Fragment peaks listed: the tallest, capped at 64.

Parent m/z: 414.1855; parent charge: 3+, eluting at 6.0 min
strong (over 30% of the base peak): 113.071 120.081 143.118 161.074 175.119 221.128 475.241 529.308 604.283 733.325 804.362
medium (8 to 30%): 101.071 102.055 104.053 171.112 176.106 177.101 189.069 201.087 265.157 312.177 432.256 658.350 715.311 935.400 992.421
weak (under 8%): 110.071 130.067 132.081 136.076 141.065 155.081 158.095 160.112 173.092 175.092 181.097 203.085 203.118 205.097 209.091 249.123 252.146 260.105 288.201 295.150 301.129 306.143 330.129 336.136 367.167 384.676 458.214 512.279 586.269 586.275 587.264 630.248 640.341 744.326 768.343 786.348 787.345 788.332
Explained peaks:
y1 +R: 175.119
y2 +H: 312.177
y3 +Y: 475.241
y4 +E: 604.283
y5 +E: 733.325
y5(2+): 367.167
y6 +A: 804.362
y7 +M: 935.400
y8 +G: 992.421
b2 +TF: 249.123
b3 +G: 306.143
y2-NH3: 295.150
y3-NH3: 458.214
y4-H2O: 586.275
y5-H2O: 715.311
y6-H2O: 786.348
a2: 221.128
int GM-CO: 161.074
int AE-CO: 173.092
int FG-CO: 177.101
int GM: 189.069
int AE: 201.087
int MA: 203.085
int FG: 205.097
int GMA: 260.105
int YH: 301.129
int AEE: 330.129
int FGM: 336.136
imm(E): 102.055
imm(M): 104.053
imm(H): 110.071
imm(F): 120.081
imm(Y): 136.076
First choice: TFGMAEEYHR, 99%
Chemical formula: C54H77N15O17S | Monoisotopic mass: 1239.5343 Da | Error: +0.3 ppm | Bonds covered: 8 of 9 | Measured neutral mass: 1239.535 Da | Stretches of unproven order: T1-F2

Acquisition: enzyme=trypsin. The experiment used Orbitrap Fusion Lumos as its mass spectrometer.